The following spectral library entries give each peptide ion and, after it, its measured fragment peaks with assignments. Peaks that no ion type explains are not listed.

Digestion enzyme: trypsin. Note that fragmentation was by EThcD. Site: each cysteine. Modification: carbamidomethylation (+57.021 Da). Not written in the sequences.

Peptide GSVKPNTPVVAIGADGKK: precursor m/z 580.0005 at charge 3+
259.1888:0.11 (z2)
317.2181:0.06 (z3+H)
431.2382:0.10 (z4)
486.3036:0.10 (c5)
502.2741:0.16 (z5)
559.2964:0.09 (z6)
600.3456:0.53 (c6)
739.9256:1.00 (z15++)
743.4156:0.07 (z8)
789.4567:0.14 (z16++)
789.9623:0.28 (z16++ M+1)
804.9562:0.40 (c17++)
832.9755:0.13 (z17++)
833.4776:0.21 (z17++ M+1)
996.5806:0.10 (c10)
1139.6527:0.37 (z12)
1180.7003:0.15 (c12)
1237.7242:0.25 (c13)
1308.7620:0.47 (c14)
1423.7784:0.08 (c15)
1480.8098:0.38 (c16)
Reliability: 99%

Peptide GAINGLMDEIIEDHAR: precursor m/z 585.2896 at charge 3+
159.1000:0.15 (z1)
230.1368:0.24 (z2)
242.1495:0.28 (b3)
246.1546:0.09 (y2)
356.1923:0.20 (b4)
367.1958:0.09 (z3)
430.2405:0.54 (c5)
482.2227:0.20 (z4)
542.6033:0.32 (y14+++)
542.9372:0.45 (y14+++ M+1)
543.3232:0.27 (c6)
579.2844:0.27 (parent-H2O+++)
579.6141:0.58 (parent-NH3+++)
611.2642:0.28 (z5)
614.7833:0.29 (y10++)
671.3241:0.09 (y11++)
674.3643:0.37 (c7)
699.8356:0.46 (y12++)
724.3482:0.24 (z6)
748.8524:0.12 (z13++)
756.8580:1.00 (y13++)
789.3916:0.42 (c8)
813.4001:0.21 (y14++)
837.4333:0.34 (z7)
840.9095:0.28 (z15++)
841.4084:0.38 (z15++ M+1)
918.4333:0.32 (c9)
966.4744:0.38 (z8)
982.4918:0.15 (y8)
1031.5190:0.19 (c10)
1081.5004:0.25 (z9)
1144.6011:0.36 (c11)
1212.5399:0.21 (z10)
1273.6447:0.41 (c12)
1325.6249:0.39 (z11)
1326.6288:0.51 (z11+H)
1341.6442:0.13 (y11)
1388.6703:0.30 (c13)
1525.7275:0.22 (c14)
1596.7684:0.43 (c15)
Reliability: 99%

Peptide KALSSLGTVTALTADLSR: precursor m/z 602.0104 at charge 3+
146.1285:0.18 (c1)
175.1185:0.13 (y1)
262.1505:0.17 (y2)
330.2493:0.18 (c3)
359.2157:0.20 (z3)
388.2186:0.11 (y7++)
417.2815:0.76 (c4)
429.2578:0.13 (b9++)
479.7817:0.12 (b10++)
490.2615:0.51 (y4)
504.3137:0.19 (c5)
506.2950:0.20 (b11-H2O++)
515.2999:0.27 (b11++)
545.2797:0.22 (z5)
561.2982:0.62 (y5)
571.8420:0.83 (b12++)
596.0065:0.98 (parent-H2O+++)
613.3599:0.08 (b13-H2O++)
613.8616:0.08 (b13-H2O++ M+1)
617.3974:0.08 (c6)
622.3659:0.72 (b13++)
648.8790:0.28 (b14-H2O++)
657.8842:0.20 (b14++)
662.3459:0.70 (y6)
674.4187:0.28 (c7)
715.3972:0.10 (b15++)
771.9398:0.24 (b16++)
775.4301:0.37 (y7)
815.4565:0.14 (b17++)
815.9570:0.18 (b17++ M+1)
830.4508:0.21 (z8)
846.4689:0.11 (y8)
947.5159:0.12 (y9)
975.5817:0.08 (c10)
1029.5917:0.09 (b11)
1131.6112:0.29 (z11)
1147.6298:0.11 (y11)
1188.6400:0.10 (z12)
1260.7498:0.36 (c13)
1301.7164:0.18 (z13)
1331.7865:1.00 (c14)
1388.7478:0.76 (z14)
1404.7656:0.46 (y14)
1446.8160:0.13 (c15)
1475.7773:0.22 (z15)
1559.8995:0.14 (c16)
1646.9277:0.91 (c17)
1659.9004:0.33 (z17)
1660.9047:0.43 (z17+H)
Reliability: 99%